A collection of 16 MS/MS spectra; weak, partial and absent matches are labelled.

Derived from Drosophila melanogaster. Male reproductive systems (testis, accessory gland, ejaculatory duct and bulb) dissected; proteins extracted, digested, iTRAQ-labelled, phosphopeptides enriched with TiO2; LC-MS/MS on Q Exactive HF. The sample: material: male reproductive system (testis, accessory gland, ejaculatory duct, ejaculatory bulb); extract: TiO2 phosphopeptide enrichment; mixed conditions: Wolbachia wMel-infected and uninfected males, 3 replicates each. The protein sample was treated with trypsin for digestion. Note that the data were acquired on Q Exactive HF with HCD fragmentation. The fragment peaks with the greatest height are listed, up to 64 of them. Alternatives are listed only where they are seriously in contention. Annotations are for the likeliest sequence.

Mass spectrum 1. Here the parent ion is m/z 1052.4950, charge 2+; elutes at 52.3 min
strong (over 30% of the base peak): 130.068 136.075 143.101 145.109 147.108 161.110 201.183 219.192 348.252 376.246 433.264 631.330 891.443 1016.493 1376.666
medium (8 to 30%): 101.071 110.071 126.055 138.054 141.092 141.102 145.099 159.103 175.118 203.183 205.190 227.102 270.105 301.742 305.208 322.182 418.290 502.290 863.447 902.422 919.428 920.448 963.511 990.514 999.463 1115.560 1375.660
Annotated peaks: y1 = 175.118; y7 = 919.428; y8 = 1016.493; y9 = 1115.560; y11 = 1375.660; b1 = 376.246; b2 = 433.264; y7-NH3 = 902.422; y8-NH3 = 999.463; b3-H3PO4 = 502.290; b4-H3PO4 = 631.330; b6-H3PO4 = 891.443; b7-H3PO4 = 990.514; a1 = 348.252; EP internal = 227.102; Imm-Y = 136.075; whole tag = 305.208; y11 iso1 = 1376.666
Interpretation: (+304.21)-AGS(+79.97)EPYVPPPSYWNR (confident)
Formula: C87[13C]7H135N23[15N]O29P
Calculated monoisotopic mass: 2102.9770 Da
Explained intensity: 54%
Measured neutral mass: 2102.975 Da

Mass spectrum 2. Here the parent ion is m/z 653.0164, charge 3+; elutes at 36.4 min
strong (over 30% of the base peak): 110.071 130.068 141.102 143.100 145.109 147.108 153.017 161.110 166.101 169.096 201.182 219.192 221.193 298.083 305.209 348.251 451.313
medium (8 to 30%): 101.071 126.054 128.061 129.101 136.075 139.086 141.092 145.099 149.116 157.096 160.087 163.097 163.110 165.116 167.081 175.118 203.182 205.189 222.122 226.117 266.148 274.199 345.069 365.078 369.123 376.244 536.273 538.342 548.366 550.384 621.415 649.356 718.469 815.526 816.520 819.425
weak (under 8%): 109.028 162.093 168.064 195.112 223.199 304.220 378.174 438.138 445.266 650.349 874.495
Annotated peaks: y1 = 451.313; y2 = 550.384; y3 = 621.415; y4 = 718.469; y5 = 815.526; b1 = 376.244; b2 = 536.273; b3 = 649.356; b5-H3PO4 = 819.425; a1 = 348.251; Imm-Q = 101.071; whole tag = 305.209
Interpretation: (+304.21)-AC(+57.02)LTS(+79.97)PQPPAVK(+304.21) (likely); else (+304.21)-AC(+57.02)LT(+79.97)SPQPPAVK(+304.21) (unlikely)
Localization is not certain.
Measured neutral mass: 1956.027 Da

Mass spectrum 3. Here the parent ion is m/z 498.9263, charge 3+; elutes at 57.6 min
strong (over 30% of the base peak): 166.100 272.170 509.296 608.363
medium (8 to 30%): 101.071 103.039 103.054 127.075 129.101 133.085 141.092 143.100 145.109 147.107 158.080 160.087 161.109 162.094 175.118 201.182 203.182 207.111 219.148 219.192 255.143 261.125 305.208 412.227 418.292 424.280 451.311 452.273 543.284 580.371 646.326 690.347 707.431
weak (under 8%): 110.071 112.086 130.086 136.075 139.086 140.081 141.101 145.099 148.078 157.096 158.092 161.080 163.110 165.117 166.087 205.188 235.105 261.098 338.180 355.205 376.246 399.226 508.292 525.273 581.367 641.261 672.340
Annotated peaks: y1 = 175.118; y2 = 272.170; y5 = 641.261; b1 = 452.273; b2 = 509.296; b3 = 608.363; b4 = 707.431; y1-NH3 = 158.092; y2-NH3 = 255.143; y3-H3PO4 = 355.205; y5-H3PO4 = 543.284; y6-H3PO4 = 690.347; a1 = 424.280; a3 = 580.371; GV-CO internal = 129.101; GV internal = 157.096; FS-CO internal = 207.111; FS internal = 235.105; Imm-R-NH3 = 112.086; whole tag = 305.208
Interpretation: (+304.21)-FGVVFSTT(+79.97)PR (probable)
Formula: C59[13C]7H104N16[15N]O20P
Calculated monoisotopic mass: 1493.7586 Da
Explained intensity: 50%
Measured neutral mass: 1493.757 Da

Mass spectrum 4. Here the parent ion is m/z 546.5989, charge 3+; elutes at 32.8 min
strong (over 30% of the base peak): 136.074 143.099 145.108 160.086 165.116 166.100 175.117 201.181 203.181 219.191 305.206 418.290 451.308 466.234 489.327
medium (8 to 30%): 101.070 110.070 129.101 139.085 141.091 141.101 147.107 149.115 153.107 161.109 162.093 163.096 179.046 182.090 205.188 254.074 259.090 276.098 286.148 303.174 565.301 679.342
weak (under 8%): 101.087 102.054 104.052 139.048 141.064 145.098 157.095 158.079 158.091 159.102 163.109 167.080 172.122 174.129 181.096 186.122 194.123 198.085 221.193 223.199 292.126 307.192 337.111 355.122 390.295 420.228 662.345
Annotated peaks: y1 = 175.117; y2 = 303.174; y3 = 466.234; y4 = 565.301; y5 = 679.342; b1 = 418.290; b2 = 489.327; y1-NH3 = 158.091; y2-NH3 = 286.148; a1 = 390.295; Imm-Q = 101.070; Imm-Y = 136.074; whole tag = 305.206
Interpretation: (+304.21)-LASS(+79.97)DTNVYQR (possible); else (+304.21)-LASSDT(+79.97)NVYQR (unlikely); else (+304.21)-LAS(+79.97)SDTNVYQR (unlikely)
Localization is not certain.
Measured neutral mass: 1636.775 Da

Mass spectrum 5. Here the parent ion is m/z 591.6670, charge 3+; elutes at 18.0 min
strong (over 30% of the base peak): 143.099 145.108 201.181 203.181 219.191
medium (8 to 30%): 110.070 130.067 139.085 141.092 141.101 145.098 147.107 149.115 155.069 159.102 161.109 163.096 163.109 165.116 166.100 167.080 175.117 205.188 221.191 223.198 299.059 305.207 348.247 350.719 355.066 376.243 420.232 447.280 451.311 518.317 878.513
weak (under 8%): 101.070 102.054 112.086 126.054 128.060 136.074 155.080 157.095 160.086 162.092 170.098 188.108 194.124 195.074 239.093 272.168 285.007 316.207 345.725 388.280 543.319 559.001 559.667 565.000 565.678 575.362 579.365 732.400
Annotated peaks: y1 = 451.311; y2 = 579.365; y5 = 878.513; b1 = 376.243; b3++ = 316.207; b4-H3PO4++ = 350.719; a1 = 348.247; precursor-H3PO4+++ = 559.001; Imm-Q = 101.070; Imm-E = 102.054; Imm-R-NH3 = 112.086; whole tag = 305.207
Interpretation: (+304.21)-AVRS(+79.97)PAVEQK(+304.21) (probable)
Formula: C60[13C]14H130N21[15N]2O24P
Calculated monoisotopic mass: 1771.9807 Da
Explained intensity: 17%
Measured neutral mass: 1771.979 Da

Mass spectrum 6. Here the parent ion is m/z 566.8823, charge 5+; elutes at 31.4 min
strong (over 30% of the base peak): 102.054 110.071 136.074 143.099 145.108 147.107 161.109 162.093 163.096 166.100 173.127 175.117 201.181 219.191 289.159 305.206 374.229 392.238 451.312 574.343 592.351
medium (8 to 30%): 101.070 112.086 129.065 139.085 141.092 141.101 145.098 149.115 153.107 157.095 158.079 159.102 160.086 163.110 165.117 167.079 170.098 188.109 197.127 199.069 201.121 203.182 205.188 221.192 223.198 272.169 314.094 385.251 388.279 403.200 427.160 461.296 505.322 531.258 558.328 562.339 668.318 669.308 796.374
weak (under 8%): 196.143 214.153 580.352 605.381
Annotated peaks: y1 = 175.117; y2 = 289.159; y3 = 403.200; y4 = 531.258; y5 = 668.318; y6 = 796.374; b1 = 392.238; b2 = 505.322; b3 = 592.351; b3-H2O = 574.343; Imm-Q = 101.070; Imm-E = 102.054; Imm-H = 110.071; Imm-R-NH3 = 112.086
Interpretation: (+304.21)-SISLK(+304.21)EEDT(+79.97)DVEQHQNNR (likely); else (+304.21)-SIS(+79.97)LK(+304.21)EEDTDVEQHQNNR (unlikely)
Localization is not certain.
Measured neutral mass: 2829.375 Da

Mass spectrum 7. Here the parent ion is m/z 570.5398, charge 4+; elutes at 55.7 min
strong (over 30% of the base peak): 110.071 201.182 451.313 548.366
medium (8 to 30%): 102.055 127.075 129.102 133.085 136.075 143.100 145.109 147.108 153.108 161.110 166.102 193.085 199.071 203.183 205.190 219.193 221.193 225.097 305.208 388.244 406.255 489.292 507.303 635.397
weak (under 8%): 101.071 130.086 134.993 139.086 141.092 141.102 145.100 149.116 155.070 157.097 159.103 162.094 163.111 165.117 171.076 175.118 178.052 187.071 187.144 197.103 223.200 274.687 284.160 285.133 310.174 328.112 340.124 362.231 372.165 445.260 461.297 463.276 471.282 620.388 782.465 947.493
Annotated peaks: y1 = 451.313; y2 = 548.366; y2++ = 274.687; y3 = 635.397; y4 = 782.465; b1 = 406.255; b2 = 507.303; b3 = 620.388; b2-H2O = 489.292; b6-H3PO4 = 947.493; DSH internal = 340.124; SHF internal = 372.165; Imm-E = 102.055; Imm-H = 110.071; whole tag = 305.208
Interpretation: (+304.21)-TTIS(+79.97)EEIDSHFSPK(+304.21) (probable); else (+304.21)-TTISEEIDS(+79.97)HFSPK(+304.21) (unlikely)
Localization is not certain.
Formula: C83[13C]14H156N23[15N]2O35P
Calculated monoisotopic mass: 2278.1344 Da
Explained intensity: 42%
Measured neutral mass: 2278.130 Da

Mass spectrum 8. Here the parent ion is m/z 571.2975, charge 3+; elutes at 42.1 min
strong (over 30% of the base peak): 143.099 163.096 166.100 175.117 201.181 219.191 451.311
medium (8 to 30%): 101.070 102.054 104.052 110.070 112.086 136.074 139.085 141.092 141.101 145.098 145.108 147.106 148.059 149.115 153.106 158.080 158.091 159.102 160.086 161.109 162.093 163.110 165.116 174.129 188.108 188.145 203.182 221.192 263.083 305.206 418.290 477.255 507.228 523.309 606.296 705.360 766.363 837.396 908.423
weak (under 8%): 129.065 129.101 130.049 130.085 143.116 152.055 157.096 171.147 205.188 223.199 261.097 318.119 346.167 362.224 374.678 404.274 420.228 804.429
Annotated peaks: y1 = 175.117; y4 = 507.228; y5 = 606.296; y6 = 705.360; y7 = 804.429; b2 = 477.255; b5 = 766.363; b6 = 837.396; y1-NH3 = 158.091; y2-NH3 = 318.119; Imm-M = 104.052; Imm-R-NH3 = 112.086; whole tag = 305.206
Interpretation: (+304.21)-GDMTGAAVVVATC(+57.02)R (confident)
Formula: C63[13C]7H122N21[15N]O23S2
Calculated monoisotopic mass: 1710.8700 Da
Explained intensity: 20%
Measured neutral mass: 1710.871 Da

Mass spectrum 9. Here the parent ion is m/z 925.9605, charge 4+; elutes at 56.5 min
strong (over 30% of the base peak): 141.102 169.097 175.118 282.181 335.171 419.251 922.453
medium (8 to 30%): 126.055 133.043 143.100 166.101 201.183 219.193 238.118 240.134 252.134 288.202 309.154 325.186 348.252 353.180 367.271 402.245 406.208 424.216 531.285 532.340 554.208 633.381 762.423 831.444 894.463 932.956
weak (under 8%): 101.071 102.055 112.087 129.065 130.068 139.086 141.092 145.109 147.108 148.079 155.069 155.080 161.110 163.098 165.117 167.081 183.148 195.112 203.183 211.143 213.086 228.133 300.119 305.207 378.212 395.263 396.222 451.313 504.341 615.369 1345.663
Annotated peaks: y1 = 175.118; y2 = 288.202; y3 = 402.245; y4 = 531.285; b1 = 419.251; b2 = 532.340; b3 = 633.381; b4 = 762.423; b5 = 922.453; b10 = 1345.663; b3-H2O = 615.369; a2 = 504.341; a5 = 894.463; APA internal = 240.134; PPG internal = 252.134; PAL internal = 282.181; PPGT internal = 353.180; PALL internal = 395.263; PPGTA internal = 424.216; PPDED internal = 554.208; Imm-E = 102.055; Imm-R-NH3 = 112.087; Imm-C(cam) = 133.043
Interpretation: (+304.21)-NITEC(+57.02)PPGTAPALLPPDEDVEVRS(+79.97)LNENIR (likely); else (+304.21)-NITEC(+57.02)PPGT(+79.97)APALLPPDEDVEVRSLNENIR (unlikely)
Localization is not certain.
Measured neutral mass: 3699.813 Da

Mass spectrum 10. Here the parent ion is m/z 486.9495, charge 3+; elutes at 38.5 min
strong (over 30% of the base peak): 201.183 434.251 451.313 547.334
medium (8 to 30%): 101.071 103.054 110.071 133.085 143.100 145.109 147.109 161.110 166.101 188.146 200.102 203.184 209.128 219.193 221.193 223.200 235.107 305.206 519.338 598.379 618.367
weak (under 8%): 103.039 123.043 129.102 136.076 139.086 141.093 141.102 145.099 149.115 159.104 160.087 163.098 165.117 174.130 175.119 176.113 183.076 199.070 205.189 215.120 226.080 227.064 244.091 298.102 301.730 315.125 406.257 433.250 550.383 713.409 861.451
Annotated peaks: y1 = 451.313; y2 = 598.379; y3 = 713.409; b1 = 434.251; b2 = 547.334; b3 = 618.367; b5 = 861.451; a1 = 406.257; a2 = 519.338; AQD internal = 315.125; Imm-Q = 101.071
Interpretation: (+304.21)-EIAQDFK(+304.21) (confident)
Formula: C52[13C]14H107N15[15N]2O19
Calculated monoisotopic mass: 1457.8340 Da
Explained intensity: 42%
Measured neutral mass: 1457.827 Da

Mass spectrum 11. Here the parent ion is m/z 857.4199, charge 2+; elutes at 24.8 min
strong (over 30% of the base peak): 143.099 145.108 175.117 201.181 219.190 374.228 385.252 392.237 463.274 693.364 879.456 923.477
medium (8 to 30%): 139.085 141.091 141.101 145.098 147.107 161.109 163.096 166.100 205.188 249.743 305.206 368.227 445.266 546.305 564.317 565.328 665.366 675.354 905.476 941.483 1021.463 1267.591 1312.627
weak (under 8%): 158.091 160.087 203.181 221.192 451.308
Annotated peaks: y1 = 175.117; y3 = 385.252; y9 = 1021.463; b1 = 392.237; b2 = 463.274; b3 = 564.317; b4 = 693.364; y1-NH3 = 158.091; y3-NH3 = 368.227; y9-H3PO4 = 923.477; b2-H2O = 445.266; b3-H2O = 546.305; b4-H2O = 675.354; a4 = 665.366; whole tag = 305.206
Interpretation: (+304.21)-SATEPPSSTS(+79.97)PLR (possible); else (+304.21)-SATEPPS(+79.97)STSPLR (unlikely); else (+304.21)-SATEPPSS(+79.97)TSPLR (unlikely); else (+304.21)-SATEPPSST(+79.97)SPLR (unlikely)
Localization is not certain.
Measured neutral mass: 1712.825 Da

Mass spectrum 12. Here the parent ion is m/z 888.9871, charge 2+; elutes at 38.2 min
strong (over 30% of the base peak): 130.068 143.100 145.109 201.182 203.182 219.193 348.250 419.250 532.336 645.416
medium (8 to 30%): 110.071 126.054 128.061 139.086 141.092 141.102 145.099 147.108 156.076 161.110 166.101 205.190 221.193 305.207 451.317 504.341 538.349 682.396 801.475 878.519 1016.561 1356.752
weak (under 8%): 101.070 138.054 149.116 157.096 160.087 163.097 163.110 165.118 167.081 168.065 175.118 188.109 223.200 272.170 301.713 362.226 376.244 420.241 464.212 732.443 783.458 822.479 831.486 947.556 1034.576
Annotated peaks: y1 = 451.317; y2 = 538.349; y4 = 682.396; y6 = 878.519; b1 = 419.250; b2 = 532.336; b3 = 645.416; b4 = 732.443; y7-H3PO4 = 947.556; y8-H3PO4 = 1034.576; b5-H3PO4 = 801.475; a2 = 504.341
Interpretation: (+304.21)-NILSS(+79.97)PVGSSK(+304.21) (confident)
Formula: C60[13C]14H130N19[15N]2O26P
Calculated monoisotopic mass: 1775.9644 Da
Explained intensity: 30%
Measured neutral mass: 1775.960 Da

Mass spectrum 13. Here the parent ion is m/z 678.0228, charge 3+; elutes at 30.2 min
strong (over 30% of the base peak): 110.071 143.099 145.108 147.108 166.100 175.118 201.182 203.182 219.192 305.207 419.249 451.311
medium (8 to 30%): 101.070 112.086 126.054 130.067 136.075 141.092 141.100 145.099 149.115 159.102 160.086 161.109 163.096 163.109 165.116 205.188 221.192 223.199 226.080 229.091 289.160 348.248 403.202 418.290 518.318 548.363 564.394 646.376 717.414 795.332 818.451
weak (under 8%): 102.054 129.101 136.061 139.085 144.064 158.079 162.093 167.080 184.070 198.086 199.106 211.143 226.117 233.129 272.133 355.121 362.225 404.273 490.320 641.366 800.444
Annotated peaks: y1 = 451.311; y2 = 564.394; b1 = 419.249; b2 = 518.318; b3 = 646.376; b4 = 717.414; b5 = 818.451; b5-H2O = 800.444; a2 = 490.320; Imm-Q = 101.070; Imm-E = 102.054; whole tag = 305.207
Interpretation: (+304.21)-NVQATPS(+79.97)QEELK(+304.21) (likely); else (+304.21)-NVQAT(+79.97)PSQEELK(+304.21) (unlikely)
Localization is not certain.
Measured neutral mass: 2031.047 Da

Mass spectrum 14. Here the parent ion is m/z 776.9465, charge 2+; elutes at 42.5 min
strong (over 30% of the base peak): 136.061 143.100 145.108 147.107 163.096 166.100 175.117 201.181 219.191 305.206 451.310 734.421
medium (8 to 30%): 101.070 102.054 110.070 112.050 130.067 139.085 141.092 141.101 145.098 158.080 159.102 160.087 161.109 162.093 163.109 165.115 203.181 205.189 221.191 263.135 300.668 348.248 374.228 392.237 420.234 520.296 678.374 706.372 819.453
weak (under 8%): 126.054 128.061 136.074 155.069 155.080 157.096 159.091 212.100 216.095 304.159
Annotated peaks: y1 = 451.310; y4 = 734.421; b1 = 392.237; b2 = 520.296; b3 = 706.372; b4 = 819.453; a3 = 678.374; Imm-Q = 101.070; Imm-W = 159.091; whole tag = 305.206
Interpretation: (+304.21)-SQWLPADK(+304.21) (probable)
Formula: C57[13C]14H113N17[15N]2O19
Calculated monoisotopic mass: 1551.8871 Da
Explained intensity: 22%
Measured neutral mass: 1551.878 Da

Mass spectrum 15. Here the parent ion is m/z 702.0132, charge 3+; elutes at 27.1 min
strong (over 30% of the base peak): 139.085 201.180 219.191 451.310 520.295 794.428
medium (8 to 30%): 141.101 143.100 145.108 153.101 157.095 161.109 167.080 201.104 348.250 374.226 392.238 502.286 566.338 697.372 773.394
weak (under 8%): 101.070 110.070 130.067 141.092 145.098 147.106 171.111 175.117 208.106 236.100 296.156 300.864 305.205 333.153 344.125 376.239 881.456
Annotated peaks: y1 = 451.310; y2 = 566.338; y3 = 697.372; y4 = 794.428; y5 = 881.456; b1 = 392.238; b2 = 520.295; b2-H2O = 502.286; b5-H3PO4 = 773.394; PPT internal = 296.156; Imm-Q = 101.070; whole tag = 305.205
Interpretation: (+304.21)-SQPSS(+79.97)PPTGSPMDK(+304.21) (likely); else (+304.21)-SQPS(+79.97)SPPTGSPMDK(+304.21) (unlikely)
Localization is not certain.
Measured neutral mass: 2103.018 Da

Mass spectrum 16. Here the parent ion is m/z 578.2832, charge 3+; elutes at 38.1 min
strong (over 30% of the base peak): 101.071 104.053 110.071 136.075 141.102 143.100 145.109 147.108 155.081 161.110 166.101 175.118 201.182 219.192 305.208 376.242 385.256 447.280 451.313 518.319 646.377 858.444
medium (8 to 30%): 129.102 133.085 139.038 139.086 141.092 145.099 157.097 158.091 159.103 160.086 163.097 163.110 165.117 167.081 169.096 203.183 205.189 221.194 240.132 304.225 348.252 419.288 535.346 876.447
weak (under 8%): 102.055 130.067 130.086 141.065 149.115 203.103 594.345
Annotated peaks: y1 = 175.118; y3 = 385.256; b1 = 376.242; b2 = 447.280; b3 = 518.319; b4 = 646.377; y1-NH3 = 158.091; y8-H3PO4 = 858.444; a1 = 348.252; a2 = 419.288; Imm-Q = 101.071; Imm-M = 104.053; Imm-Y = 136.075; whole tag = 305.208
Interpretation: (+304.21)-AAAQMPGYSS(+79.97)PIR (likely); else (+304.21)-AAAQMPGYS(+79.97)SPIR (unlikely)
Localization is not certain.
Measured neutral mass: 1731.828 Da